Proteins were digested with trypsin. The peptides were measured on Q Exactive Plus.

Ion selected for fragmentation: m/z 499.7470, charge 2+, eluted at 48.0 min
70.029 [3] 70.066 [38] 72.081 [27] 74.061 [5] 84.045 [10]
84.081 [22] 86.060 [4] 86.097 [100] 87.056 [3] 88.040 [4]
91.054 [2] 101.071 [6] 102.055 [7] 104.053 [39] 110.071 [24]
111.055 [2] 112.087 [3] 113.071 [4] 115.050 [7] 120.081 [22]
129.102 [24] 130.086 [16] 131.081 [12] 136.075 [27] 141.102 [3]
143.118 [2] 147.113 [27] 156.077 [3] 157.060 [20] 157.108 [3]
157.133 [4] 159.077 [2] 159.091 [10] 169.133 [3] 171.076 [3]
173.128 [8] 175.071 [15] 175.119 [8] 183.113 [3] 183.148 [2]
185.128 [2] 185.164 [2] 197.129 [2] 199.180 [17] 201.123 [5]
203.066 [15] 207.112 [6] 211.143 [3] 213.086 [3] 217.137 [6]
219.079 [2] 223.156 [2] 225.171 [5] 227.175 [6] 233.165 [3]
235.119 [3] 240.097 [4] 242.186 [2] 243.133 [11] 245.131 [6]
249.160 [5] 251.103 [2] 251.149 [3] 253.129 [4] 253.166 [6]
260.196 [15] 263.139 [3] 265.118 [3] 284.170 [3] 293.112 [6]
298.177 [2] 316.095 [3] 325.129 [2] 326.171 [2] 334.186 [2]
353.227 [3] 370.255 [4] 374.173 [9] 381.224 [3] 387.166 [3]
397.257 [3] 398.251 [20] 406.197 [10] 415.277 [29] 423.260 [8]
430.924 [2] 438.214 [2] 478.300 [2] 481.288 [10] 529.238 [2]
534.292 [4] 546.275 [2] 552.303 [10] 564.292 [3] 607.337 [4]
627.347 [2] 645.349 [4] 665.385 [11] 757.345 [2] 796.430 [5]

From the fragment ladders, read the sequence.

Neutral mass 997.479 Da (precursor m/z 499.7470, 2+).

y ladder from the C-terminus, baseline water + proton = 19.018:
y1 147.113: +128.095 = K
y2 260.196: +113.083 = L/I
y3 423.260: +163.064 = Y
y4 552.303: +129.043 = E
y5 665.385: +113.082 = L/I
y6 796.430: +131.045 = M
Delta mass, final y ion to intact peptide (MH+): 202.06 = a gap that may be D + S (this step gives no order)

Together the steps give [202.06 Da]MLEYLK, with each open stretch written as its mass. Mass does not tell L from I, so L stands for either.

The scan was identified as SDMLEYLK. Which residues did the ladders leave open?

The gap of 202.06 is SD, calculated 202.059.
Peptide mass: 997.479 Da (calculated).

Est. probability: 99%
Interpreted peaks: 84.045 (immonium E-18), 84.081 (immonium K-17), 86.097 (immonium L/I), 88.040 (immonium D), 102.055 (immonium E), 104.053 (immonium M), 129.102 (y1-18), 130.086 (y1-17), 136.075 (immonium Y), 147.113 (y1), 175.071 (a2), 203.066 (b2), 242.186 (y2-18), 260.196 (y2), 316.095 (b3-18), 374.173 (internal MLE), 406.197 (internal LEY), 423.260 (y3), 534.292 (y4-18), 552.303 (y4), 665.385 (y5), 796.430 (y6)